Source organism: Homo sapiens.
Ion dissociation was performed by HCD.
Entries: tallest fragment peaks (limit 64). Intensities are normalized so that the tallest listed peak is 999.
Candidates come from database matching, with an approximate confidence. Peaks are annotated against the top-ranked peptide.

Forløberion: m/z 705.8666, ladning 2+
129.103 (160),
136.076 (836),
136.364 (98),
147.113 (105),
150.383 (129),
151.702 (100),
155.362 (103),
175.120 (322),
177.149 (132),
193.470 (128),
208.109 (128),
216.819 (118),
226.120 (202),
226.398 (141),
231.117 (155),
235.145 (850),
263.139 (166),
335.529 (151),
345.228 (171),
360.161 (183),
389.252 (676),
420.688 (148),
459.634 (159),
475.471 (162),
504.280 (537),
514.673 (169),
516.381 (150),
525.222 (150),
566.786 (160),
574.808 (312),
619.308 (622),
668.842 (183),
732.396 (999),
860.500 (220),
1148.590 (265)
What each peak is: 175.12 -> y1 +R | 389.25 -> y3 +TI | 504.28 -> y4 +D | 619.31 -> y5 +D | 732.40 -> y6 +I | 860.50 -> y7 +K | 1148.59 -> y10 +SSN | 574.81 -> y10^2 | 263.14 -> b2 +VY | 235.15 -> a2 | 136.08 -> imm(Y)
Candidate peptides:
  VYSSNKIDDTIR | high, 99%
Mods: none
Share of listed intensity explained: 63%
Cleavages seen: 7 of 11
Protein match: WD repeat-containing protein 82 (WDR82, Q6UXN9)
Residues: 79-90
Precursor neutral mass: 1409.719 Da
Order not shown by the fragments: V1-Y2, S3-N5, T10-I11